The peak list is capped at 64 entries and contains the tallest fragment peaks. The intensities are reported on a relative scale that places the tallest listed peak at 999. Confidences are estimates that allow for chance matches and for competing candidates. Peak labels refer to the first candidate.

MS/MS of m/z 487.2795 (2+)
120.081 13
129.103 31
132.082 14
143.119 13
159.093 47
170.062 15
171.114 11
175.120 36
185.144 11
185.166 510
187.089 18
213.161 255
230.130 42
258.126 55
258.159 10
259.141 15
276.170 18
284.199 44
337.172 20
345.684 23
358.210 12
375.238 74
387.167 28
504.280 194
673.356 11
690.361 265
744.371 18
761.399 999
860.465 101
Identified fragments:
| m/z | ion |
|---|---|
| 175.120 | y1 |
| 276.170 | y2 |
| 375.238 | y3 |
| 504.280 | y4 |
| 690.361 | y5 |
| 345.684 | y5²⁺ |
| 761.399 | y6 |
| 860.465 | y7 |
| 213.161 | b2 |
| 284.199 | b3 |
| 258.159 | y2-H2O |
| 259.141 | y2-NH3 |
| 358.210 | y3-NH3 |
| 337.172 | y5-NH3²⁺ |
| 744.371 | y6-NH3 |
| 185.166 | a2 |
| 143.119 | internal-VA-CO |
| 171.114 | internal-VA |
| 230.130 | internal-AW-CO |
| 258.126 | internal-AW |
| 387.167 | internal-AWE |
| 159.093 | immonium W |
Likeliest peptide: LVAWEVTR, probability 0.99
Modifications: none
Theoretical neutral mass: 972.5393 Da
Error: +5.3 ppm
Share of listed intensity explained: 96%
Cleavages seen: 7 of 7
Protein: Heme b synthase (ahbD, A0A4P6HQJ7)
Protein positions: 44-51
Neutral mass: 972.544 Da

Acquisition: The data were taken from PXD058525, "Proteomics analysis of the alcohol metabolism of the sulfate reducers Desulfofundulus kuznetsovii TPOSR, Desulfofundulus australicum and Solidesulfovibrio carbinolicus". The sample: material: cells; genotype: wild type; treatment: electron donor: ethanol; dose: 20 mM; medium: sulfate basal medium with cobalt and vitamin B12; time: mid-exponential phase. Digestion: trypsin. Fragmentation: HCD; instrument: Orbitrap Exploris 480.